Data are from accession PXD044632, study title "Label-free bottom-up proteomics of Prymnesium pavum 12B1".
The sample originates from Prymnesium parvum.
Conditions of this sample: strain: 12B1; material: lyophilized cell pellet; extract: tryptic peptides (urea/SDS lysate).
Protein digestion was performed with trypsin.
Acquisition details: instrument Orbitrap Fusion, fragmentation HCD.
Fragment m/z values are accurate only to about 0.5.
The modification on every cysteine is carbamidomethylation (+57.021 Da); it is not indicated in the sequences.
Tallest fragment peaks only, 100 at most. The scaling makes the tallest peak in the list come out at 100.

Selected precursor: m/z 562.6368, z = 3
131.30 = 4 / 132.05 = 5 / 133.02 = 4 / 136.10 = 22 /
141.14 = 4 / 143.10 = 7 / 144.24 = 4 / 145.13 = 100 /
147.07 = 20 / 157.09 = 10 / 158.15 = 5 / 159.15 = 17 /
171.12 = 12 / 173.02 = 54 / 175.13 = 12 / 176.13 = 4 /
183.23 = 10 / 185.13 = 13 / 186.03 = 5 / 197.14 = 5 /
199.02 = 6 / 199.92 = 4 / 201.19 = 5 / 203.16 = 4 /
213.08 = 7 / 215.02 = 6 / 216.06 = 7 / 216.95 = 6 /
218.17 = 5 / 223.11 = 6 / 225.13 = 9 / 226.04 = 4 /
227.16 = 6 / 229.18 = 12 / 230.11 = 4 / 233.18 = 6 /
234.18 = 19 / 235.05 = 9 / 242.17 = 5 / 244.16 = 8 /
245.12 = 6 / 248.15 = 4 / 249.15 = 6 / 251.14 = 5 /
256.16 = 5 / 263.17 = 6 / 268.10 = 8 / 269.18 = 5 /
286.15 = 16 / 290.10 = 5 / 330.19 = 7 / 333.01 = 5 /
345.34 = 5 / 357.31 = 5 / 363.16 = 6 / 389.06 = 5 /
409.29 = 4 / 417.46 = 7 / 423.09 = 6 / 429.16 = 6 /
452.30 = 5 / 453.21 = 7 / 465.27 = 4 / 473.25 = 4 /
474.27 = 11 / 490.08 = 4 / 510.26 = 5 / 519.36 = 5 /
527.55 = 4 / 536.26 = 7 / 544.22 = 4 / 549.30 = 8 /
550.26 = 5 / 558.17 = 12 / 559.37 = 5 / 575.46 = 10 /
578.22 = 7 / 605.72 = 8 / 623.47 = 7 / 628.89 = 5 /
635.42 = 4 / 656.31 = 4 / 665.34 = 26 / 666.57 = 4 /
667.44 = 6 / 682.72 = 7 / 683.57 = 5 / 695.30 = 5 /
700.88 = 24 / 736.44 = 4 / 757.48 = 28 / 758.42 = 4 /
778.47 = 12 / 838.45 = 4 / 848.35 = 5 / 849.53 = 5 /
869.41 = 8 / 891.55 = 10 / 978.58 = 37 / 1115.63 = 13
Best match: TALATLHSLLSSQESK [0.99]
Formula: C72H124N20O26; Calculated monoisotopic mass: 1684.8996 Da; Precursor mass error: -6.5 ppm; Matched intensity: 45%; Cleavages seen: 12 of 15; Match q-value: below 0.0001; Observed mass: 1684.889 Da
Ions assigned:
  147.07 y1
  234.18 y2
  363.16 y3
  578.22 y5
  665.34 y6
  778.47 y7
  891.55 y8
  978.58 y9
  1115.63 y10
  558.17 y10++
  700.88 y13++
  757.48 y14++
  173.02 b2
  286.15 b3
  357.31 b4
  473.25 y4-H2O
  474.27 y4-NH3
  549.30 y10-H2O++
  268.10 b3-H2O
  145.13 a2